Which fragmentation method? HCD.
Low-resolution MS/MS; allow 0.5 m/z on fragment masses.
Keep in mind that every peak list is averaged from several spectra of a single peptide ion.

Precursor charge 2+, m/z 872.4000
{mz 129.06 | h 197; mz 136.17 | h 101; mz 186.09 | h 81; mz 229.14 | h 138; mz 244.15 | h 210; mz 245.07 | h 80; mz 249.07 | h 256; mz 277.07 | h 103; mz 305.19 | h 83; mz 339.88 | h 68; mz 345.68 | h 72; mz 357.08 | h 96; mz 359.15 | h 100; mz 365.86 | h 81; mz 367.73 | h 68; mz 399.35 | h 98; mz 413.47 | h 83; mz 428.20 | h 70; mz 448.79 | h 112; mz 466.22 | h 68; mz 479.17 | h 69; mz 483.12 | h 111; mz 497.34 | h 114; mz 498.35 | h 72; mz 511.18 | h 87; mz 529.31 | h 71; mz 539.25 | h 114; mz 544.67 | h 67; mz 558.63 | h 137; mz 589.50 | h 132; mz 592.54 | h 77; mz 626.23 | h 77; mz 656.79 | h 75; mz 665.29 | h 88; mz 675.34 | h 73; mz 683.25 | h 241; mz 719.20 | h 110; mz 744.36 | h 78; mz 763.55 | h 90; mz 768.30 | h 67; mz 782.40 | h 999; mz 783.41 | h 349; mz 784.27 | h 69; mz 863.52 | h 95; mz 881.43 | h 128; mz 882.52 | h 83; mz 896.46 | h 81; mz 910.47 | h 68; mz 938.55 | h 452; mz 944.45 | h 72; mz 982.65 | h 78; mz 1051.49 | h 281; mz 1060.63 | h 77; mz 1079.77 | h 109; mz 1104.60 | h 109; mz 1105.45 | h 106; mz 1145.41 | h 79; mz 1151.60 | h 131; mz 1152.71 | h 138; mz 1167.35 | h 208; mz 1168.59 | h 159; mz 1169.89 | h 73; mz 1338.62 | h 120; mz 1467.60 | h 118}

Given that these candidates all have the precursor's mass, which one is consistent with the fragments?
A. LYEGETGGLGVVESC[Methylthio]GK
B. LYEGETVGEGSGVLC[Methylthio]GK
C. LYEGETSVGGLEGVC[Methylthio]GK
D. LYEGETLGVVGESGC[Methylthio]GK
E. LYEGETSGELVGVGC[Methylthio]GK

Candidate D: LYEGETLGVVGESGC[Methylthio]GK.

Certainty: very strong, 99%
Ions assigned:
129.06 y1-18
136.17 Y immonium
186.09 y2-18
249.07 a2
277.07 b2
479.17 y5-18
497.34 y5
626.23 y6
665.29 y7-18 or a6
675.34 b6-18
683.25 y7
782.40 y8
783.41 y8+i
881.43 y9
882.52 y9+i
938.55 y10
944.45 b9-18
1051.49 y11
1152.71 y12
1338.62 y14
1467.60 y15